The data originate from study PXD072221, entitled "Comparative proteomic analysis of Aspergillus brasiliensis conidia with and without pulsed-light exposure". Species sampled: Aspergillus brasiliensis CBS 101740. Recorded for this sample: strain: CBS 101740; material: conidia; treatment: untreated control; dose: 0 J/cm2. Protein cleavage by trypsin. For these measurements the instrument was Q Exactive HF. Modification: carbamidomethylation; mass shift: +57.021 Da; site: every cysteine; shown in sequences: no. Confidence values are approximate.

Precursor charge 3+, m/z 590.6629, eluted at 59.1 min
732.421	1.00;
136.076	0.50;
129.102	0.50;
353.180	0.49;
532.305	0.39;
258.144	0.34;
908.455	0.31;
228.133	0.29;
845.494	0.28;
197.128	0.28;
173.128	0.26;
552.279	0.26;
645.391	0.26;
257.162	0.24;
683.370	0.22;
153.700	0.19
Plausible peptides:
- QIQAELNQLSISAVQK (prob. 90%)
Formula: C76H132N22O26
Calculated monoisotopic mass: 1768.9683 Da
Matched intensity: 69%
Backbone bonds with an ion: 5 of 15
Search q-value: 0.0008
From protein: Alanine--tRNA ligase (ALA1, A0A1L9UII1)
Position in protein: 850-865
Measured neutral mass: 1768.967 Da
Stretches of unproven order: Q1-L6, N7-Q8, S12-K16
Matched peaks:
732.421,y_7
129.102,y_1-H2O
353.180,b_3-NH3
532.305,y_5
258.144,y_2-NH3
228.133,internal LN
845.494,y_8
552.279,b_5-H2O
645.391,y_6
683.370,b_6